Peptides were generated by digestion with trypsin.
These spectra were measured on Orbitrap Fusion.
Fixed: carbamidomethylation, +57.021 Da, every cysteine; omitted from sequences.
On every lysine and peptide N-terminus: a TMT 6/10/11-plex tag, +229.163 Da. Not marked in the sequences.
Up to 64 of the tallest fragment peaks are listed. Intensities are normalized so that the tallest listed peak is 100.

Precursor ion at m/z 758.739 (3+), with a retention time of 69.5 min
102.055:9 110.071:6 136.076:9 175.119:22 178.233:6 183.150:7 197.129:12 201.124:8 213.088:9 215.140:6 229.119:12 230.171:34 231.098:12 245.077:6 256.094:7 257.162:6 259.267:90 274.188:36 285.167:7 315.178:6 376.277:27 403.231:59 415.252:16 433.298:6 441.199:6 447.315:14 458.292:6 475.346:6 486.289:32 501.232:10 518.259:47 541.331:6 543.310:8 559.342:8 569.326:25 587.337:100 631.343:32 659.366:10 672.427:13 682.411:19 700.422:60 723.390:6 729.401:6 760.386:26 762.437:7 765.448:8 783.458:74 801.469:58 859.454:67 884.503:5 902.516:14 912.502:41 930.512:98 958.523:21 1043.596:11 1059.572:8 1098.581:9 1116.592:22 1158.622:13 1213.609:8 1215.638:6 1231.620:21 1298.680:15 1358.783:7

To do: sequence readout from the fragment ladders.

From precursor m/z 758.739 and charge 3+, the neutral mass comes to 2273.195 Da.

For the y series, read from the C-terminus and start from water plus a proton (19.018):
y1 175.119: +156.101 = R
y2 274.188: +99.069 = V
y3 403.231: +129.043 = E
y4 518.259: +115.028 = possibly D
y5 631.343: +113.084 = L/I
y6 760.386: +129.043 = E
y7 859.454: +99.068 = V
y8 958.523: +99.069 = V
y9 1059.572: +101.049 = T
y10 1116.592: +57.020 = G
y11 1231.620: +115.028 = D
MH+ - last y ion: 1042.58 = a gap that this step does not resolve

In the b series, reading runs from the N-terminus and begins at a proton (1.007):
b2 415.252: +414.245 = possibly A + N, or G + Q, after taking off the terminal +229.16
b3 486.289: +71.037 = A
b4 587.337: +101.048 = T
b5 700.422: +113.085 = L/I
b6 801.469: +101.047 = T
b7 930.512: +129.043 = E
b8 1043.596: +113.084 = L/I
b9 1158.622: +115.026 = D
b10 1215.638: +57.016 = G

From these steps alone: <414.245>ATLTELDGTVVEL<115.028>EVR. L = Leu or Ile.

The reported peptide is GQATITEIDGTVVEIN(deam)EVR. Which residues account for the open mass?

(tmt)-GQ accounts for the 414.245 gap (calc. 414.243).
N(deam) accounts for the 115.028 gap (calc. 115.027).
Total: 2273.195 Da calculated, 2273.195 Da from the precursor.

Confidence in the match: 99%
Peak assignments: b4 587.337, b7 930.512, b6-H2O 783.458, y7 859.454, b5 700.422, y3 403.231, b6 801.469, y4 518.259, b7-H2O 912.502, y2 274.188, cleaved tag 230.171, b3 486.289, y5 631.343, y6 760.386, b4-H2O 569.326, y1 175.119, y10 1116.592, y11 1231.620, y8 958.523, b5-H2O 682.411, b2 415.252, b11-H2O 1298.680, a7 902.516, b9 1158.622, a5 672.427, ID internal 229.119, TE internal 231.098, TI-H2O internal 197.129, b8 1043.596, y4-NH3 501.232, imm. E 102.055, TE-H2O internal 213.088, y10-H2O 1098.581, y11-H2O 1213.609, y9 1059.572, a4 559.342, TV internal 201.124, a3 458.292, TI internal 215.140, N(deam)E internal 245.077, y2-NH3 257.162, b10 1215.638